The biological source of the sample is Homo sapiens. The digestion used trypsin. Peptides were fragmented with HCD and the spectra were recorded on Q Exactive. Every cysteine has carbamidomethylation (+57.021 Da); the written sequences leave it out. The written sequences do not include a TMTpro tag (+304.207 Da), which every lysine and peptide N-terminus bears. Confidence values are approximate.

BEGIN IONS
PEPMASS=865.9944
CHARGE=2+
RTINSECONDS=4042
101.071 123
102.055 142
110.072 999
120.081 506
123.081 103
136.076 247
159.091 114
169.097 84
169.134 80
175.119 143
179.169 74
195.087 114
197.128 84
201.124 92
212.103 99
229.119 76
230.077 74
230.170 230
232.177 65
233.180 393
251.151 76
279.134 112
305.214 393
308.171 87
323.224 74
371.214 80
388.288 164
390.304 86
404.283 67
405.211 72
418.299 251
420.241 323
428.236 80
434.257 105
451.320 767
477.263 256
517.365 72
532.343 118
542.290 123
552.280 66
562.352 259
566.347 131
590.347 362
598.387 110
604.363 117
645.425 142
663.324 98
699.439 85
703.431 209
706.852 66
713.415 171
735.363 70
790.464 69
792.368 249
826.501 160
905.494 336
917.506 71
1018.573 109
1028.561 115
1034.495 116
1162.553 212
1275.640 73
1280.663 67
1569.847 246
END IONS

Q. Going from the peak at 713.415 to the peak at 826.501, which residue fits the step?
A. Difference 113.086, in line with leucine or isoleucine (L/I) (residue mass 113.084).

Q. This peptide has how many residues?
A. Number of residues: 10.

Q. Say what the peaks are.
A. y1 451.320 | imm. F 120.081 | tag ion 305.214 | b3 590.347 | b6 905.494 | b1 420.241 | a3 562.352 | b2 477.263 | b4 703.431 | y3 713.415 | y4 826.501 | y2 566.347 | y6 1028.561 | b7 1018.573 | b5 790.464 | b9 1280.663

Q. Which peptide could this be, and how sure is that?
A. DGIISDIFDK
Estimated confidence: 99%

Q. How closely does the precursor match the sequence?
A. Theoretical m/z 865.9946; mass error -0.3 ppm.

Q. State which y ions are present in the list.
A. y1, y2, y3, y4 and y6.

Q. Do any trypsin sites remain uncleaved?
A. Missed sites: 0.

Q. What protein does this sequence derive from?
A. Interferon-induced, double-stranded RNA-activated protein kinase (EIF2AK2, P19525), residues 500 to 509.